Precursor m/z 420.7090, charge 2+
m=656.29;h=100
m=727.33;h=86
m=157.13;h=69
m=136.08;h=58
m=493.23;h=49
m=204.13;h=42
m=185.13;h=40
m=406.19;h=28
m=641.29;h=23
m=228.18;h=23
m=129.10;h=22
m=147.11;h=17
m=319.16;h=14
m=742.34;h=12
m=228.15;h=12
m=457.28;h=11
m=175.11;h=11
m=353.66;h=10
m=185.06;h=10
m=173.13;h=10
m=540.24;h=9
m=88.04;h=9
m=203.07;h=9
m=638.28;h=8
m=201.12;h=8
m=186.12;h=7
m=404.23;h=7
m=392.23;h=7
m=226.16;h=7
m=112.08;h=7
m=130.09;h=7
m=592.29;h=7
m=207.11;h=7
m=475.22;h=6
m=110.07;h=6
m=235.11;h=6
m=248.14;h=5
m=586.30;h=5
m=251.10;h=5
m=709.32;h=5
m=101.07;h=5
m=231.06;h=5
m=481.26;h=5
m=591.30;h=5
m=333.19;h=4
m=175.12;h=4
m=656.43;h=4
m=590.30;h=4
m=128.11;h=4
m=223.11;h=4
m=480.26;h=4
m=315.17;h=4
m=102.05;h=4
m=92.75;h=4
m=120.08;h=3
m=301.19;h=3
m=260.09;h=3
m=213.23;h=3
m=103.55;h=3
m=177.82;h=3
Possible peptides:
1. IAYSSDGK, 0.99
Formula: C36H57N9O14 | Theoretical neutral mass: 839.4025 Da | Explained intensity: 71% | Backbone bonds with an ion: 7 of 7 | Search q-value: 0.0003 | Source protein: EGF-like repeat and discoidin I-like domain-containing protein 3 (EDIL3, F6VKK6) | Protein's organism: Equus caballus | Residues the ladder does not order: none
Fragment annotation: 147.11 -> y1 | 204.13 -> y2 | 319.16 -> y3 | 406.19 -> y4 | 493.23 -> y5 | 656.29 -> y6 | 727.33 -> y7 | 185.13 -> b2 | 129.10 -> y1-H2O | 130.09 -> y1-NH3 | 186.12 -> y2-H2O | 475.22 -> y5-H2O | 638.28 -> y6-H2O | 709.32 -> y7-H2O | 157.13 -> a2 | 185.06 -> int SD-H2O | 203.07 -> int SD | 207.11 -> int AY-CO | 223.11 -> int YS-CO | 235.11 -> int AY | 251.10 -> int YS | 260.09 -> int SDG | 88.04 -> D immonium | 136.08 -> Y immonium

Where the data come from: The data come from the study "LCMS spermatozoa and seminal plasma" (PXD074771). Origin (species): Equus caballus. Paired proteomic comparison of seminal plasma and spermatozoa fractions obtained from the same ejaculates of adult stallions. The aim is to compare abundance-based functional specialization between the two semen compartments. The sample: material: spermatozoa (semen pellet). Proteolysis was carried out with trypsin. Acquisition: HCD on Q Exactive HF.